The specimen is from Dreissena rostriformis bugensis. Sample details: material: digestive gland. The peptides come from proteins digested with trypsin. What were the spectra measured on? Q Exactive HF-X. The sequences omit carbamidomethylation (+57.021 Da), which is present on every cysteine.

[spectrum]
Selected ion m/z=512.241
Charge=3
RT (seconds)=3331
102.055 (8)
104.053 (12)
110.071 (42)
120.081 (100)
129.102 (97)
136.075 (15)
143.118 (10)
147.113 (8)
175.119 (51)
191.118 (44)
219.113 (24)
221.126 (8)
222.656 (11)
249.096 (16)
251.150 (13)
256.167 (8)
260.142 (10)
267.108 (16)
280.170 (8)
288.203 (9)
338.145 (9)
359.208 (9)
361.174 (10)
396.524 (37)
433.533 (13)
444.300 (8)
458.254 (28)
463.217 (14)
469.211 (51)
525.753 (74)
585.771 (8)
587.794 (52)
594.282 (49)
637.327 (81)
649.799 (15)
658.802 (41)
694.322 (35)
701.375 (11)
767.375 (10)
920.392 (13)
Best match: FAEHLSEECTRR - almost certain, 99%
Modified residues: only the fixed ones
Formula: C63H99N21O22S
Monoisotopic mass: 1533.6994 Da
Explained intensity: 62%
Protein match: Ribosomal protein L3 (DPMN_024036, A0A9D4LP06)
Protein positions: 106-117
Observed mass: 1533.701 Da
Cleavage: one end was not made by the enzyme
Order not fixed by the main ion series: S6-E7, E8-R11
Fragment assignments: 120.08 immonium F | 525.75 y8 2+ | 175.12 y1 | 469.21 y7 2+ | 594.28 y9 2+ | 191.12 a2 | 110.07 immonium H | 658.80 y10 2+ | 396.52 y9 3+ | 694.32 y11 2+ | 219.11 b2 | 249.10 int. EH-H2O | 267.11 int. EH | 649.80 y10-H2O 2+ | 463.22 y11 3+ | 920.39 y7-NH3 | 251.15 int. HL | 361.17 y5 2+ | 338.15 int. AEH | 585.77 y9-NH3 2+ | 102.06 immonium E